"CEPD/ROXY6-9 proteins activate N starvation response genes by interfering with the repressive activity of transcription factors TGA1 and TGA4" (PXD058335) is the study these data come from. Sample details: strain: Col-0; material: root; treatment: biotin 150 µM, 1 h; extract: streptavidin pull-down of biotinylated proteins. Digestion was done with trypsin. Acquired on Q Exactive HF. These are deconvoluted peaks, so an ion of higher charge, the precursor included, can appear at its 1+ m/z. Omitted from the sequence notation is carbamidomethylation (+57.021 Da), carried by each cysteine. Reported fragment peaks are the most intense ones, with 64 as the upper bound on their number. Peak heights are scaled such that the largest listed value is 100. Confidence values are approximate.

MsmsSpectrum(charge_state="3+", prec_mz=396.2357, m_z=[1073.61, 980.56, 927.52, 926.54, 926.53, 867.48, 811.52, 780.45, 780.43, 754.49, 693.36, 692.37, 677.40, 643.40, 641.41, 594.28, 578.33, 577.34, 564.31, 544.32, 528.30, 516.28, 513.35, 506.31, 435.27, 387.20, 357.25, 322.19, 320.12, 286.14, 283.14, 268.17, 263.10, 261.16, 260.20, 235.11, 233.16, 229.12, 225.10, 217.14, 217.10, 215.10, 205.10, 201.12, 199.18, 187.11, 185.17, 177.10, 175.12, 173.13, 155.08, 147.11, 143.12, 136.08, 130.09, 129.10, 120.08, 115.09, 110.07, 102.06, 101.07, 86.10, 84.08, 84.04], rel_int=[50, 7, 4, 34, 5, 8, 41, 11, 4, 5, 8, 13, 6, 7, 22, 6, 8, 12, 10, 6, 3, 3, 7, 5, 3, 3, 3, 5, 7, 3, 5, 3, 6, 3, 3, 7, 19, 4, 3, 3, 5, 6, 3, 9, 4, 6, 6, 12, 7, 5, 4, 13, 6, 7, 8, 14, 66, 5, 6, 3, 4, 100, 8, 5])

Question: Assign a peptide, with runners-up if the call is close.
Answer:
#1 IFDGIQRPLK - 99%

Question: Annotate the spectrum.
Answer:
- imm L/I, 86.10
- imm F, 120.08
- y9, 1073.61
- y7, 811.52
- y8, 926.54
- y5, 641.41
- a2, 233.16
- y1-H2O, 129.10
- y1, 147.11
- y1-NH3, 130.09
- imm K-NH3, 84.08
- y4, 513.35
- int FD-CO, 235.11
- int FDG, 320.12
- int FD, 263.10
- y6, 754.49
- imm Q-NH3, 84.04
- imm Q, 101.07
- y3, 357.25
- b2, 261.16
- int DGI, 286.14
- y9-H2O 2+, 528.30
- y2, 260.20

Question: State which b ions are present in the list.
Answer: b2.

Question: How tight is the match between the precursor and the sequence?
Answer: Taking 396.2363 as the calculated m/z, the error equals -1.4 ppm.

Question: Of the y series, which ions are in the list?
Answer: y1, y2, y3, y4, y5, y6, y7, y8 and y9.

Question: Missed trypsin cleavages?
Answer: Zero missed sites.